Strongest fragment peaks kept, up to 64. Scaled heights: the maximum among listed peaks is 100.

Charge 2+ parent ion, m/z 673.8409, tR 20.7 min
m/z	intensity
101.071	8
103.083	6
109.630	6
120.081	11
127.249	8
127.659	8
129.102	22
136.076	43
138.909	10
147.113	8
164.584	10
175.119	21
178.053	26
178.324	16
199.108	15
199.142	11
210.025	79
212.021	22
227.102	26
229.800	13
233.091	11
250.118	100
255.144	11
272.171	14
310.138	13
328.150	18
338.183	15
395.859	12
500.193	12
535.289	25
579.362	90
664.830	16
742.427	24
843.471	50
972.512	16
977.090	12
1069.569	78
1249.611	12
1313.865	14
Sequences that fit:
  NYPETYPPLPR: 99%
Modifications: none; Molecular formula: C63H91N15O18; Monoisotopic mass: 1345.6667 Da; Precursor error: +0.4 ppm; Bonds covered: 7 of 10
Peak labels:
* 136.076 = imm. Y
* 175.119 = y_1
* 199.108 = internal-PE-CO
* 227.102 = internal-PE
* 250.118 = a_2
* 255.144 = y_2-NH3
* 272.171 = y_2
* 310.138 = internal-PET-H2O
* 328.150 = internal-PET
* 535.289 = y_9(2+)
* 579.362 = y_5
* 664.830 = parent-H2O(2+)
* 742.427 = y_6
* 843.471 = y_7
* 972.512 = y_8
* 1069.569 = y_9

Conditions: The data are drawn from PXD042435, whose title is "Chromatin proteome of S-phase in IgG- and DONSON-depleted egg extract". The sample is from Xenopus laevis. Chromatin isolated, run 1 cm on 5-20% gradient gel, cut into 10 bands, in-gel trypsin digestion, nano LC-MS/MS 30 min gradient on Orbitrap Fusion Lumos, data-dependent acquisition. Conditions of this sample: material: egg extract replicating chromatin; fraction: band 08. Proteins were cut into peptides with trypsin. Instrument of acquisition: Orbitrap Fusion Lumos.